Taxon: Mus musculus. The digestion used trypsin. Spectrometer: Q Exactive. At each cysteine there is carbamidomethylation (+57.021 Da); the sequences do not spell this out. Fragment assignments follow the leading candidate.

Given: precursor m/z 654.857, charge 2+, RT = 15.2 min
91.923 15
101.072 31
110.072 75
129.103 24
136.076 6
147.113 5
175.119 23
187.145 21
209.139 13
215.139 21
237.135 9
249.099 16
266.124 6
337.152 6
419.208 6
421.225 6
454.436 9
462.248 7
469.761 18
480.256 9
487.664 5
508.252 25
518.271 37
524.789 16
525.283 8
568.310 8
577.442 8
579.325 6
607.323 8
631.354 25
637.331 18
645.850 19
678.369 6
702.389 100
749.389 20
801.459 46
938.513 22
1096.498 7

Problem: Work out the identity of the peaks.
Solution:
- y1, 175.119
- y6, 518.271
- y7, 631.354
- y8, 702.389
- y9, 801.459
- y10, 938.513
- y10++, 469.761
- b4, 508.252
- b5, 607.323
- b6, 678.369
- y11-H2O++, 524.789
- y11-NH3++, 525.283
- b10-NH3++, 480.256
- a2, 215.139
- a5, 579.325
- p-H2O++, 645.850
- internal HV-CO, 209.139
- internal HV, 237.135
- internal QH, 266.124
- immonium Q, 101.072
- immonium H, 110.072

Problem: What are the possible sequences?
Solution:
- ELQHVALGGAGTR [99%]

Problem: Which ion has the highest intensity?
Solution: m/z 702.389 is identified as y8, representing the last 8 residues (ALGGAGTR), charge 1+.

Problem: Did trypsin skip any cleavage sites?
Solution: None.

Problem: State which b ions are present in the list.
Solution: b4, b5 and b6.